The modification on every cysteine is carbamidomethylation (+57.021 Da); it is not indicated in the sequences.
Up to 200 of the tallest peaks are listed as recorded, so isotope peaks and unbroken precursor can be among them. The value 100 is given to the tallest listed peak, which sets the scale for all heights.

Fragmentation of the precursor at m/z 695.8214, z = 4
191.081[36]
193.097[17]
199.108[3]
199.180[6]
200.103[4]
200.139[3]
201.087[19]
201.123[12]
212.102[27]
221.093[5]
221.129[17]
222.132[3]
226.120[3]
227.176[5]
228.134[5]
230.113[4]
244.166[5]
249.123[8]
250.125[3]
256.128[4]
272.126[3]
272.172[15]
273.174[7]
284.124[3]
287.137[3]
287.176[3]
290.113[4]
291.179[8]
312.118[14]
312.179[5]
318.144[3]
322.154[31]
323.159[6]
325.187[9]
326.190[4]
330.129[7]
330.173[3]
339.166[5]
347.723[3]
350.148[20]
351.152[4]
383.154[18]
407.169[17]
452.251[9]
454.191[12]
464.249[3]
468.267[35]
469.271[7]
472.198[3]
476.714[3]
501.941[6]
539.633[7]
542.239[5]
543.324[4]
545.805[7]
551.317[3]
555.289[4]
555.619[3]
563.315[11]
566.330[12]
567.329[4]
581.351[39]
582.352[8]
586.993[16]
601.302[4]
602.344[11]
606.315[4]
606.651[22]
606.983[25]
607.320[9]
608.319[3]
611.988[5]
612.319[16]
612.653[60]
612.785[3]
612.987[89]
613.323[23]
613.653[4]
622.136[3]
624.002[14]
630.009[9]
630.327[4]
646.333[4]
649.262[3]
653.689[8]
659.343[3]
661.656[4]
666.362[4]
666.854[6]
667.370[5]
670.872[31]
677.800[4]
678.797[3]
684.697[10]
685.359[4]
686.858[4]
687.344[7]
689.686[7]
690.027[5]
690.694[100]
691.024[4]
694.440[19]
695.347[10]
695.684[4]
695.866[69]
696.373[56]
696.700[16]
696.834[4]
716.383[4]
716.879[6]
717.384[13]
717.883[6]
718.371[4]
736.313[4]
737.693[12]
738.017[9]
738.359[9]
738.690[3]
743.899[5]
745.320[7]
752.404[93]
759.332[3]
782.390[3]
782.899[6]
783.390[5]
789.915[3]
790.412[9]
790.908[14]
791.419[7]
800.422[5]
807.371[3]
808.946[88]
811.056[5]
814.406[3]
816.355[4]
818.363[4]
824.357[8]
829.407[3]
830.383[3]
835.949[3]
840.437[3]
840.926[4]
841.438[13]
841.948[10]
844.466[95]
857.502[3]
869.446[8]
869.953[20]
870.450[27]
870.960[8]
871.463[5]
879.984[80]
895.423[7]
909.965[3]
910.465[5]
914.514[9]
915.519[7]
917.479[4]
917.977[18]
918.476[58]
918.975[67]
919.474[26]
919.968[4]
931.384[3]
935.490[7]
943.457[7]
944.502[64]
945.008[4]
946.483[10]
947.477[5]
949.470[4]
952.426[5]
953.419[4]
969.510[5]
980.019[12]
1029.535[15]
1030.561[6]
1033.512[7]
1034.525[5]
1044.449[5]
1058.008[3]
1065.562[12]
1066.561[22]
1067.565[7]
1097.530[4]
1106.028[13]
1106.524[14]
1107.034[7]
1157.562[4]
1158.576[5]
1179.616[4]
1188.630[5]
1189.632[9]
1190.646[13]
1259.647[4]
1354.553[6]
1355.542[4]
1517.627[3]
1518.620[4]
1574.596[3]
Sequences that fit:
  YWGYPSEEHMIQTEDGYILGVHR [90%]
Elemental formula: C126H178N32O38S
Cleavages seen: 13 of 22
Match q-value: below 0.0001
Order not shown by the fragments: Y1-W2, P5-E7, E8-Q12, G20-V21, H22-R23
Identified fragments: 226.12 is y4-NH3++, 291.18 is y5++, 312.18 is y2, 322.15 is a2, 323.16 is a2 M+1, 347.72 is y6++, 350.15 is b2, 351.15 is b2 M+1, 407.17 is b3, 468.27 is y4, 469.27 is y4 M+1, 581.35 is y5, 582.35 is y5 M+1, 630.33 is y11++, 685.36 is y12-H2O++, 736.31 is b6-H2O, 737.69 is y19+++, 811.06 is y21+++, 857.50 is y7, 914.51 is y8, 915.52 is y8 M+1, 949.47 is y16++, 1029.54 is y9, 1097.53 is y19-NH3++, 1106.03 is y19++, 1106.52 is y19++ M+1, 1107.03 is y19++ M+2, 1158.58 is y10, 1259.65 is y11

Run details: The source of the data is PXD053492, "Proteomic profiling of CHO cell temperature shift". Sample species: Cricetulus griseus. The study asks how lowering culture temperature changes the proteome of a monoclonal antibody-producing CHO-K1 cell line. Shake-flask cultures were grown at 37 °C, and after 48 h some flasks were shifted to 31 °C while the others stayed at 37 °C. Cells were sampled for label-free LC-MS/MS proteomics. Recorded for this sample: strain: CHO-K1 (monoclonal antibody producing); material: cells; medium: SFM-II; treatment: 37 °C (no shift). The digesting enzyme was trypsin. Instrument: Orbitrap Eclipse, HCD.